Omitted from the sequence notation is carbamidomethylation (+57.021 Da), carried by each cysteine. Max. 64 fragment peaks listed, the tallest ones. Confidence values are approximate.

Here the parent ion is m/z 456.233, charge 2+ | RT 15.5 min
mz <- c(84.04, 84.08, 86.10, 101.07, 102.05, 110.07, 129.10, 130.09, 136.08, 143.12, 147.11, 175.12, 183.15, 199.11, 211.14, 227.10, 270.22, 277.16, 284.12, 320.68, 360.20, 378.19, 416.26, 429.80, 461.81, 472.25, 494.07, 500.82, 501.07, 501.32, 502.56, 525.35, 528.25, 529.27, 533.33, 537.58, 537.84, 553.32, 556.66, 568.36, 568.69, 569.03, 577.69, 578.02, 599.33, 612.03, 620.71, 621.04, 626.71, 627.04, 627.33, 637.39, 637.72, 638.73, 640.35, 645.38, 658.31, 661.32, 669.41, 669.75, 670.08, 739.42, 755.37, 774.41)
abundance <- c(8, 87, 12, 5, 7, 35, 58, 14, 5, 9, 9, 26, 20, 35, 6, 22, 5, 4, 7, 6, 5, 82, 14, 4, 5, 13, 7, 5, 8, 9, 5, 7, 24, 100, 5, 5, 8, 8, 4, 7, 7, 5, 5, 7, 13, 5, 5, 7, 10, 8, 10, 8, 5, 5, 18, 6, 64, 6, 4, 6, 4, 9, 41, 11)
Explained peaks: 529.27 [y5]; 378.19 [y7++]; 658.31 [y6]; 129.10 [a2]; 755.37 [y7]; 175.12 [y1]; 472.25 [y4]; 84.04 [immonium E-H2O]; 102.05 [immonium E]; 284.12 [internal PEG]
Candidate peptides:
- GVPEGPAER, probability 99%
PTMs: none
Chemical formula: C38H62N12O14
Monoisotopic mass: 910.4508 Da
Matched intensity: 42%
Cleavages seen: 5 of 8
Order not shown by the fragments: G1-V2, P6-E8

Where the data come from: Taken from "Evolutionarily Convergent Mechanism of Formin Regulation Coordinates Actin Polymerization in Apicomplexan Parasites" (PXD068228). Material from Toxoplasma gondii ME49 was analysed. Sample details: strain: ME49; extract: in-gel tryptic digest. Protease for the digest: trypsin. The data come from Orbitrap Eclipse.